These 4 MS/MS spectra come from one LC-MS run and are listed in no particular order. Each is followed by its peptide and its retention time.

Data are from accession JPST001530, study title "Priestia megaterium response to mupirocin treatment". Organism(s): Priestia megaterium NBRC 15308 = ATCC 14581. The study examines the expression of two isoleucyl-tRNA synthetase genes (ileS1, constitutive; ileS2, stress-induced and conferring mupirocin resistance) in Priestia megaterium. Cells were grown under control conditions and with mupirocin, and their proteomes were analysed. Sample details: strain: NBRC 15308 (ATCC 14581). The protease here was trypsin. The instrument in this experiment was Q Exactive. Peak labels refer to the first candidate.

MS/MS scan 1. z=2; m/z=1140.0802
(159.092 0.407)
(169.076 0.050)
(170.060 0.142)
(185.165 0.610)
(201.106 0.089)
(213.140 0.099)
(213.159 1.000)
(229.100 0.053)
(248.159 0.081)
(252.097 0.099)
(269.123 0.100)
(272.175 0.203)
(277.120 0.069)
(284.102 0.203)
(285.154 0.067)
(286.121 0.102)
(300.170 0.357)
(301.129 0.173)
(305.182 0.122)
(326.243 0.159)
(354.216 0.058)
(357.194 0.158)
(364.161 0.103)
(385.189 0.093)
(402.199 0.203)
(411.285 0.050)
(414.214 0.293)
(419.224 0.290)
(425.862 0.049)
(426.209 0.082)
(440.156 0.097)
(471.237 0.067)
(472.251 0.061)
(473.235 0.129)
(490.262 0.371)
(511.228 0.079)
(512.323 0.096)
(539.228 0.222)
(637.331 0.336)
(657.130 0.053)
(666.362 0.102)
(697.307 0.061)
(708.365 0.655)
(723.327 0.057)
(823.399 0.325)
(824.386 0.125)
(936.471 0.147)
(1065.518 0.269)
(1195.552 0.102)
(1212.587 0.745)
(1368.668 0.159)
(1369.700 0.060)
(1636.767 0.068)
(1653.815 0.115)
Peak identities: Imm-W at 159.092; a2+ at 185.165; PM-CO internal at 201.106; b2+ at 213.159; PM internal at 229.100; y2+ at 248.159; NGP internal at 269.123; IW-CO internal at 272.175; FE internal at 277.120; GPM internal at 286.121; IW internal at 300.170; WN internal at 301.129; y3+ at 305.182; b3+ at 326.243; PMGV internal at 385.189; y4-NH3+ at 402.199; IWN internal at 414.214; y4+ at 419.224; IWNG internal at 471.237; y5-H2O+ at 472.251; y5-NH3+ at 473.235; y5+ at 490.262; b4+ at 512.323; y6+ at 637.331; b6-NH3+ at 666.362; y7+ at 708.365; y8+ at 823.399; y9+ at 936.471; y10+ at 1065.518; y11-NH3+ at 1195.552; y11+ at 1212.587; y13+ at 1368.668; y16-NH3+ at 1636.767; y16+ at 1653.815
Candidates, best first:
1. LVIWNGPMGVFELDAFANGTK [near certain]
Eluted at 106.8 min

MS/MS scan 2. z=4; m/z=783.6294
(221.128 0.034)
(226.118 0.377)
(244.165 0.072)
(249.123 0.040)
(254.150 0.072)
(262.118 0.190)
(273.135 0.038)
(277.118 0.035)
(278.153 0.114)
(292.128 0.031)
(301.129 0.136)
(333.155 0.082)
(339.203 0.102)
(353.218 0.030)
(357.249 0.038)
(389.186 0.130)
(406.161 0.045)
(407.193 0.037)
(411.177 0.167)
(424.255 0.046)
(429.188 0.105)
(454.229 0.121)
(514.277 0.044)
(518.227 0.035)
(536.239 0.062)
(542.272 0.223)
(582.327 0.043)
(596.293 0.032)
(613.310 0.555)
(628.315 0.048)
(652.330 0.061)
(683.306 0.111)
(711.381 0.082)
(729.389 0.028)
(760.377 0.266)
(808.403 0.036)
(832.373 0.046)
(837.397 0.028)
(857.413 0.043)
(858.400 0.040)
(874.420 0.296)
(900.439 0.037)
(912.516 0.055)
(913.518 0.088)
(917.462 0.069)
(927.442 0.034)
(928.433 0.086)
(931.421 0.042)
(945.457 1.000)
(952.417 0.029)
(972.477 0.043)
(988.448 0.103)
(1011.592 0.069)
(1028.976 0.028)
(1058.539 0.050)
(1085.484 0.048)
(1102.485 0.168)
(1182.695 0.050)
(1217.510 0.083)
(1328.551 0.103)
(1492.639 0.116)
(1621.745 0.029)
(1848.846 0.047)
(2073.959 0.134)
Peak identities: FT-CO internal at 221.128; PQ internal at 226.118; FT internal at 249.123; FN internal at 262.118; a2+ at 273.135; FE internal at 277.118; y2+ at 278.153; YQ internal at 292.128; b2+ at 301.129; y5-H2O++ at 333.155; IPQ internal at 339.203; y3-H2O+ at 389.186; FEE internal at 406.161; y3+ at 407.193; b3-H2O+ at 411.177; b3+ at 429.188; PQID internal at 454.229; a4+ at 514.277; y4-H2O+ at 518.227; y4+ at 536.239; b4+ at 542.272; PQIDK internal at 582.327; b5+ at 613.310; y5+ at 683.306; PQIDKF internal at 729.389; b6+ at 760.377; b7+ at 874.420; a8+ at 917.462; b8-H2O+ at 927.442; b8-NH3+ at 928.433; y7+ at 931.421; b8+ at 945.457; y8+ at 988.448; y17-NH3++ at 1028.976; b9+ at 1058.539; y9+ at 1102.485; y10+ at 1217.510; y11-NH3+ at 1328.551; y12+ at 1492.639; y15+ at 1848.846; y17+ at 2073.959
Candidates, best first:
1. HYQIAFNAIPQIDKFQDNGFTFEEMK [near certain]
Eluted at 96.6 min

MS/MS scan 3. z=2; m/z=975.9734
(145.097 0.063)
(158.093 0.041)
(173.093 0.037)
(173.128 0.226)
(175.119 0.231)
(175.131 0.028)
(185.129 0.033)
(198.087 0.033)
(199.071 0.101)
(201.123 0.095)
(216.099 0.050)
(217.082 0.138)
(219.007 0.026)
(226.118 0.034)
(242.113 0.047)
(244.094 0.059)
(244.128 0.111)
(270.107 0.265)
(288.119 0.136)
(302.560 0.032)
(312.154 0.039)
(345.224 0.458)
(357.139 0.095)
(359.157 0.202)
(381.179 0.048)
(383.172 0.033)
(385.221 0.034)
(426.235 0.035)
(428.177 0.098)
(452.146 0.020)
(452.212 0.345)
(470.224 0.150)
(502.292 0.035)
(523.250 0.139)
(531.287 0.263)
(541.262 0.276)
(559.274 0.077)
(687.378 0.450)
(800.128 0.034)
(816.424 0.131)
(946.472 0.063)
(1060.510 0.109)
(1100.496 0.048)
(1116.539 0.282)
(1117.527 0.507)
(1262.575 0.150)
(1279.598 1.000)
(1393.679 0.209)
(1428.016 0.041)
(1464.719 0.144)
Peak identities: TA-CO internal at 145.097; y1-NH3+ at 158.093; TA internal at 173.093; a2+ at 173.128; y1+ at 175.119; AI internal at 185.129; DT-H2O internal at 199.071; b2+ at 201.123; NE-CO internal at 216.099; DT internal at 217.082; TAA-H2O internal at 226.118; NE internal at 244.094; TAA internal at 244.128; DTA-H2O internal at 270.107; DTA internal at 288.119; y3+ at 345.224; DTAA internal at 359.157; b5-H2O+ at 470.224; y5+ at 531.287; b6-H2O+ at 541.262; b6+ at 559.274; y7+ at 687.378; y8+ at 816.424; y11+ at 1116.539; b11-H2O+ at 1117.527; y12-NH3+ at 1262.575; y12+ at 1279.598
Candidates, best first:
1. SIDTAAIYGNEEGVGEGIR [near certain]
Eluted at 66.7 min

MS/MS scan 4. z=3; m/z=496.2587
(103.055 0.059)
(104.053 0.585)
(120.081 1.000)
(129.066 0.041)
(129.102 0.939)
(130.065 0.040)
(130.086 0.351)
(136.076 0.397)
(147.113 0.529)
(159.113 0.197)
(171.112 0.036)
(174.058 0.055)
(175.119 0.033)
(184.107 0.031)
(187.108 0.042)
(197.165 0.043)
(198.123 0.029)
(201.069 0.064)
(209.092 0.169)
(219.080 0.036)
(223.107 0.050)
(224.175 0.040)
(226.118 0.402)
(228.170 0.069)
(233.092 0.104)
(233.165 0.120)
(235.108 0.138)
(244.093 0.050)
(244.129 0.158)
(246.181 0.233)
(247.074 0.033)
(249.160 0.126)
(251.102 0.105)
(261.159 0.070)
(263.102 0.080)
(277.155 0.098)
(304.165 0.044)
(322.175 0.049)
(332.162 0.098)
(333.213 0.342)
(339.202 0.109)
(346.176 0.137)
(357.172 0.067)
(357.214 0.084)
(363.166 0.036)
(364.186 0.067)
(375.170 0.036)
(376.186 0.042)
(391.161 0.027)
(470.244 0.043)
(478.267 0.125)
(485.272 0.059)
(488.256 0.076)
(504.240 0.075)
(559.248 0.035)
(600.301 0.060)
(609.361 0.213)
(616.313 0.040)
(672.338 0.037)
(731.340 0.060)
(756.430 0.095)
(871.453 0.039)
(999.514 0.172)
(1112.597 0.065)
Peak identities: Imm-M at 104.053; Imm-F at 120.081; GA internal at 129.066; y1-H2O+ at 129.102; y1-NH3+ at 130.086; Imm-Y at 136.076; y1+ at 147.113; SV-CO internal at 159.113; IG internal at 171.112; SV internal at 187.108; a2+ at 219.080; YS-CO internal at 223.107; y2-H2O+ at 228.170; YS-H2O internal at 233.092; FL-CO internal at 233.165; DF-CO internal at 235.108; GAD internal at 244.093; DK internal at 244.129; y2+ at 246.181; b2+ at 247.074; LY-CO internal at 249.160; YS internal at 251.102; FL internal at 261.159; DF internal at 263.102; LY internal at 277.155; y3+ at 333.213; LYS-H2O internal at 346.176; DKI internal at 357.214; LYS internal at 364.186; b3+ at 375.170; DFL internal at 376.186; GADF internal at 391.161; b4-H2O+ at 470.244; y4-H2O+ at 478.267; b4+ at 488.256; y5+ at 609.361; b6+ at 616.313; b7+ at 731.340; y6+ at 756.430; y7+ at 871.453; y9+ at 999.514; y10+ at 1112.597
Candidates, best first:
1. MDKIGADFLYSVK [near certain]
Eluted at 69.0 min